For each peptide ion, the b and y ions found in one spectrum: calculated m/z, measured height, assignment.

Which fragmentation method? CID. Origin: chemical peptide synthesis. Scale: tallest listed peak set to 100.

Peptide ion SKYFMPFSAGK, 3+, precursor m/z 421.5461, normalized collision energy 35
147.113(3) [y1]
181.605(1) [y4(2+)]
190.102(1) [b3(2+)]
204.134(1) [y2]
216.134(4) [b2]
255.140(1) [y5(2+)]
275.171(2) [y3]
303.666(81) [y6(2+)]
329.157(47) [b5(2+)]
362.203(9) [y4]
369.186(5) [y7(2+)]
377.683(16) [b6(2+)]
379.198(6) [b3]
442.720(30) [y8(2+)]
451.217(7) [b7(2+)]
494.733(2) [b8(2+)]
509.272(10) [y5]
524.252(100) [y9(2+)]
526.266(29) [b4]
530.252(2) [b9(2+)]
558.763(2) [b10(2+)]
588.299(4) [y10(2+)]
606.325(58) [y6]
657.307(28) [b5]
737.365(1) [y7]
754.359(1) [b6]
884.433(1) [y8]
901.428(1) [b7]
988.460(1) [b8]

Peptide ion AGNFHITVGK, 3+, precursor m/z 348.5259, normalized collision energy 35
129.066(10) [b2]
147.113(1) [y1]
152.105(1) [y3(2+)]
202.629(1) [y4(2+)]
204.134(1) [y2]
243.109(1) [b3]
259.171(2) [y5(2+)]
264.122(4) [b5(2+)]
303.203(3) [y3]
320.664(2) [b6(2+)]
327.700(5) [y6(2+)]
371.188(1) [b7(2+)]
390.177(1) [b4]
401.235(17) [y7(2+)]
404.250(5) [y4]
420.722(1) [b8(2+)]
458.256(54) [y8(2+)]
486.767(100) [y9(2+)]
517.334(3) [y5]
527.236(4) [b5]
640.320(1) [b6]
654.393(1) [y6]
741.368(1) [b7]
801.462(1) [y7]

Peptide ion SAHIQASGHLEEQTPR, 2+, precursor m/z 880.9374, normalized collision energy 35
272.172(6) [y2]
296.135(32) [b3]
373.219(10) [y3]
409.219(25) [b4]
445.217(1) [b9(2+)]
501.278(19) [y4]
505.257(1) [y8(2+)]
537.278(27) [b5]
566.281(1) [b11(2+)]
577.283(1) [y10(2+)]
608.315(33) [b6]
630.321(37) [y5]
676.831(3) [y12(2+)]
694.831(1) [b13(2+)]
695.347(29) [b7]
733.373(23) [y13(2+)]
745.355(1) [b14(2+)]
752.369(13) [b8]
759.363(34) [y6]
793.882(3) [b15(2+)]
801.903(100) [y14(2+)]
837.421(7) [y15(2+)]
872.447(74) [y7]
889.427(8) [b9]
1002.512(22) [b10]
1009.506(36) [y8]
1066.528(58) [y9]
1131.554(27) [b11]
1153.560(88) [y10]
1224.597(82) [y11]
1260.597(19) [b12]
1352.655(82) [y12]
1388.655(12) [b13]
1465.739(23) [y13]
1489.703(10) [b14]
1586.756(1) [b15]

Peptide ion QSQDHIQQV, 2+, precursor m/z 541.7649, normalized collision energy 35
216.098(2) [b2]
246.145(39) [y2]
344.156(1) [b3]
355.167(2) [b6(2+)]
370.190(2) [y6(2+)]
374.203(10) [y3]
419.196(19) [b7(2+)]
434.220(2) [y7(2+)]
459.183(2) [b4]
477.736(2) [y8(2+)]
483.225(100) [b8(2+)]
487.287(5) [y4]
596.242(4) [b5]
624.346(5) [y5]
709.326(19) [b6]
739.373(4) [y6]
837.385(47) [b7]
867.432(4) [y7]
954.464(1) [y8]
965.444(2) [b8]

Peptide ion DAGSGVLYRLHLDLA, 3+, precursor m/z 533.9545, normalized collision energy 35
187.071(4) [b2]
203.139(1) [y2]
244.093(1) [b3]
318.166(1) [y3]
331.125(1) [b4]
341.200(6) [y6(2+)]
388.146(1) [b5]
419.251(1) [y7(2+)]
431.250(1) [y4]
460.235(3) [b9(2+)]
487.215(1) [b6]
500.782(3) [y8(2+)]
557.324(5) [y9(2+)]
568.309(1) [y5]
585.307(1) [b11(2+)]
600.299(1) [b7]
606.859(4) [y10(2+)]
635.369(19) [y11(2+)]
641.849(1) [b12(2+)]
678.885(13) [y12(2+)]
681.393(1) [y6]
699.362(8) [b13(2+)]
707.396(100) [y13(2+)]
742.915(5) [y14(2+)]
755.904(11) [b14(2+)]
837.494(1) [y7]
919.463(1) [b9]
1000.557(1) [y8]
1113.641(1) [y9]

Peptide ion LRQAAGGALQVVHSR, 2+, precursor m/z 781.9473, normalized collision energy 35
262.151(9) [y2]
270.192(21) [b2]
363.206(6) [b8(2+)]
398.251(12) [b3]
399.210(34) [y3]
455.267(1) [y8(2+)]
469.288(10) [b4]
483.778(8) [y9(2+)]
498.278(27) [y4]
512.288(9) [y10(2+)]
533.312(17) [b11(2+)]
540.325(9) [b5]
547.807(5) [y11(2+)]
583.325(5) [y12(2+)]
597.347(29) [y5]
647.355(6) [y13(2+)]
651.375(41) [b13(2+)]
654.368(17) [b7]
694.891(33) [b14(2+)]
725.405(60) [y6]
838.489(36) [y7]
909.526(20) [y8]
966.548(58) [y9]
1023.569(84) [y10]
1065.616(28) [b11]
1094.607(51) [y11]
1164.685(100) [b12]
1165.644(89) [y12]
1293.702(79) [y13]
1301.744(17) [b13]
1388.776(28) [b14]

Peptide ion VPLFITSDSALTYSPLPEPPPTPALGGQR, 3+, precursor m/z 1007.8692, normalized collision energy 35
301.174(3) [y6(2+)]
303.178(1) [y2]
310.213(2) [b3]
349.701(2) [y7(2+)]
360.199(4) [y3]
400.225(2) [y8(2+)]
417.220(7) [y4]
448.751(5) [y9(2+)]
457.281(3) [b4]
497.277(16) [y10(2+)]
530.305(6) [y5]
545.804(100) [y11(2+)]
570.365(7) [b5]
601.342(12) [y6]
610.325(3) [y12(2+)]
658.852(62) [y13(2+)]
671.413(4) [b6]
698.394(24) [y7]
715.394(7) [y14(2+)]
758.445(6) [b7]
763.920(48) [y15(2+)]
799.442(6) [y8]
807.436(32) [y16(2+)]
873.472(12) [b8]
888.968(17) [y17(2+)]
896.495(22) [y9]
939.491(12) [y18(2+)]
960.504(14) [b9]
993.548(24) [y10]
996.033(35) [y19(2+)]
1031.541(8) [b10]
1031.552(8) [y20(2+)]
1075.068(10) [y21(2+)]
1090.600(31) [y11]
1132.582(7) [y22(2+)]
1144.625(22) [b11]
1219.643(11) [y12]
1226.621(7) [y24(2+)]
1245.672(11) [b12]
1283.163(10) [y25(2+)]
1316.696(47) [y13]
1356.698(8) [y26(2+)]
1408.736(16) [b13]
1413.240(1) [y27(2+)]
1429.780(5) [y14]
1461.766(3) [y28(2+)]
1495.768(12) [b14]
1526.833(8) [y15]
1592.821(1) [b15]
1613.865(4) [y16]
1705.905(29) [b16]
1776.928(1) [y17]
1802.958(1) [b17]
1932.000(20) [b18]
1991.060(1) [y19]